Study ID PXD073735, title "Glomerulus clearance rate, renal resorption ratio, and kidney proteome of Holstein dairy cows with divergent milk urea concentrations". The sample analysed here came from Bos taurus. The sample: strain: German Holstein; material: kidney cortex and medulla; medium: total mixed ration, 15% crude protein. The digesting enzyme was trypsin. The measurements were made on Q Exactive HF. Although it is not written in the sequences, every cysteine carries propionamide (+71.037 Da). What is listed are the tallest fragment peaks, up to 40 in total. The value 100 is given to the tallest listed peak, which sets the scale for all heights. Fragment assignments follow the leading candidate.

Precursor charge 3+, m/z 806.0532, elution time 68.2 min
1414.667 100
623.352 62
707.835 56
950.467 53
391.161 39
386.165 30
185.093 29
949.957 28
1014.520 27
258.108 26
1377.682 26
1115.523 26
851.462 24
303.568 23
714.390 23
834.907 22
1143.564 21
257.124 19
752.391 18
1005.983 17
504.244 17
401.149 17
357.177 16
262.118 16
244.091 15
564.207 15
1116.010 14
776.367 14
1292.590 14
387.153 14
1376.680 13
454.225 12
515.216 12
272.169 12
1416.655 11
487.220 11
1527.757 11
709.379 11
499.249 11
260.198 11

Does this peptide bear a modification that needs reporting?
None to report.

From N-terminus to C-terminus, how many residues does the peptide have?
The peptide is 20 residues long.

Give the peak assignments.
- y2 +LK, 260.20
- y5 +PHE, 623.35
- y6 +E, 752.39
- y7 +V, 851.46
- y8 +Y, 1014.52
- y9 +E, 1143.56
- y11 +PC, 1414.67
- y11 2+, 707.84
- y12 +L, 1527.76
- b3 +GAQ, 257.12
- b4 +E, 386.17
- b5 +I, 499.25
- internal NE, 244.09
- internal QE, 258.11
- internal FN, 262.12
- internal NEL, 357.18
- internal FNE, 391.16
- internal PCE, 401.15
- internal NELP, 454.23
- internal EIFN, 504.24
- internal PCEY, 564.21

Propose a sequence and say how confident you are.
GAQEIFNELPCEYVEPHELK (confidence 0.99)

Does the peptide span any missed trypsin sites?
Missed cleavages: none.